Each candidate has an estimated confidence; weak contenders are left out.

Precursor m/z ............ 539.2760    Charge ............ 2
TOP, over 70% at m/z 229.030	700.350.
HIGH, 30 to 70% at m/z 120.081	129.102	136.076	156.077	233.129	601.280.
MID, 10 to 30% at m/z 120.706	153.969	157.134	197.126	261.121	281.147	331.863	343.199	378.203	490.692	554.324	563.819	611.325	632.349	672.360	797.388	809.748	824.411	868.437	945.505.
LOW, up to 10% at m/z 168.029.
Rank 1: KDLEDVPYV
P(correct): 90%
Other contenders: none in contention
Formula: C49H76N10O17; Matched intensity: 33%; Protein match: Transcription elongation factor A protein-like 5 (TCEAL5, Q5H9L2); Residues: 198-206; Protein's organism: Homo sapiens; Measured neutral mass: 1076.537 Da; Stretches of unproven order: K1-D5, Y8-V9
Peak annotations: {"136.076": "Y immonium", "281.147": "y(2)", "378.203": "y(3)", "601.280": "b(5)", "700.350": "b(6)", "797.388": "b(7)"}

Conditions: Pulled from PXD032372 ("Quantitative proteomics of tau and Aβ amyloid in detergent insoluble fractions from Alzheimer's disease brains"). The sample material stems from Homo sapiens. Sample details: material: frontal cortex; clinical group: Alzheimer's disease. Digestion was done with Lys-N. The measurements used Orbitrap Eclipse as the mass spectrometer and HCD for fragmentation.